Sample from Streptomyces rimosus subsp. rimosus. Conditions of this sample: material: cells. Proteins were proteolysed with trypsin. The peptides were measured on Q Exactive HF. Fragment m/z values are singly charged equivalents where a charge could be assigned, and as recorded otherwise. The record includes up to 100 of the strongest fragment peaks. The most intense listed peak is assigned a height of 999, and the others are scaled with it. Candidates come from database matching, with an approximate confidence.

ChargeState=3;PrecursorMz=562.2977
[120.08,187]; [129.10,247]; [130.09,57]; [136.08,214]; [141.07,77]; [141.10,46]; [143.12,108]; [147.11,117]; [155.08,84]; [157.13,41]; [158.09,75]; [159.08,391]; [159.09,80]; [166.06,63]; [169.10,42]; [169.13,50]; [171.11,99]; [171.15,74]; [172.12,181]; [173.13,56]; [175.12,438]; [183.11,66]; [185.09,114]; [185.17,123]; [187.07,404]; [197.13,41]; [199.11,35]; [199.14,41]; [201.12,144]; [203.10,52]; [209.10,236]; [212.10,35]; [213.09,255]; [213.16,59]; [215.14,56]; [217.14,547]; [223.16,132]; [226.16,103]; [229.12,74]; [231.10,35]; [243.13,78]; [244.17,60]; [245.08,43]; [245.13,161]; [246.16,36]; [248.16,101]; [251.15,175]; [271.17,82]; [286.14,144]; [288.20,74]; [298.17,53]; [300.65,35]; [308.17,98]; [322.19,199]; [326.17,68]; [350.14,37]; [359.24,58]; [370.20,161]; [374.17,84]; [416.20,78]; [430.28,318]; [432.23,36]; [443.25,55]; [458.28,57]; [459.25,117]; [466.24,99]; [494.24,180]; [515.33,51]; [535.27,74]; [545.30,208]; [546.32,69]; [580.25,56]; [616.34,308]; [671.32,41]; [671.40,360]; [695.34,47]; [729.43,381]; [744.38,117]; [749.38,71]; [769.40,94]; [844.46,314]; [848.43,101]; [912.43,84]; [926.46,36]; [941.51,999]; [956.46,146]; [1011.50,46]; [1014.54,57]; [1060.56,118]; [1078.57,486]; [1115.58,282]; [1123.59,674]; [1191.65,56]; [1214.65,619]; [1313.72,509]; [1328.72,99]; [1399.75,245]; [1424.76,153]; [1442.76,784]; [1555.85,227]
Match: DAVAHIHPDLADAALR, 0.99
Mods: none
Molecular formula: C73H117N23O23
Error: +1.2 ppm
Cleavages seen: 14 of 15
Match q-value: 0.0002
Residues the ladder does not order: D1-A2
Fragment annotation:
y(1)-NH3 158.09
a(2) 159.08
y(1) 175.12
b(2) 187.07
y(2)-NH3 271.17
b(3) 286.14
y(2) 288.20
int. VAH 308.17
int. AHI 322.19
int. PDL 326.17
y(3) 359.24
y(4) 430.28
int. AHIH 459.25
a(5) 466.24
b(5) 494.24
b(10)++ 535.27
y(5) 545.30
y(6) 616.34
y(7) 729.43
b(7) 744.38
y(8) 844.46
y(9) 941.51
b(9) 956.46
y(10)-H2O 1060.56
y(10) 1078.57
y(11) 1191.65
y(12) 1328.72
y(13) 1399.75